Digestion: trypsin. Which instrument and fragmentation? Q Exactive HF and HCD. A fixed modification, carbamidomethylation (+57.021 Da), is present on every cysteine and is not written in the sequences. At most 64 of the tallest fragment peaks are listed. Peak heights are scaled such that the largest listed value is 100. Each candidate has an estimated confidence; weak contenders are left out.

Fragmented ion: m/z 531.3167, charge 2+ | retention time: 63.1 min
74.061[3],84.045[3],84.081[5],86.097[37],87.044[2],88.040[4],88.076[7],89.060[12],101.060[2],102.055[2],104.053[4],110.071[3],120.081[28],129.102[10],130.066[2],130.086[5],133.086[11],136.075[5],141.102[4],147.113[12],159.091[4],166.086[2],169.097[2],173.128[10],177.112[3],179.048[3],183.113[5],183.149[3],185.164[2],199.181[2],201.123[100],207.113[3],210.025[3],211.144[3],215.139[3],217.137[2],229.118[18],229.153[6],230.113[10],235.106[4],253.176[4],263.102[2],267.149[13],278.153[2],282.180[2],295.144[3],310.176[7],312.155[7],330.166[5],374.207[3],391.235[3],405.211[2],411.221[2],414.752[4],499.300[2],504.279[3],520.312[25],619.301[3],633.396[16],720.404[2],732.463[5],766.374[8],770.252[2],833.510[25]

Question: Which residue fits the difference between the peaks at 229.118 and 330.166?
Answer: A difference of 101.048 is observed; it matches threonine (T), residue mass 101.048.

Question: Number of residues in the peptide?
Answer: 9 residues.

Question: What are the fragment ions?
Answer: Imm-T 74.061, Imm-K-NH3 84.081, Imm-L/I 86.097, a1 88.040, y1-H2O 129.102, y1-NH3 130.086, Imm-Y 136.075, y1 147.113, LP-CO internal 183.149, a2 201.123, LP internal 211.144, IT internal 215.139, b2 229.118, y2 310.176, b3-H2O 312.155, b3 330.166, PIY internal 374.207, b4-H2O 411.221, y4 520.312, y5 633.396, y6 732.463, y7 833.510

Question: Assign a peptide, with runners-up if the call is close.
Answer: DITVLPIYK [99%]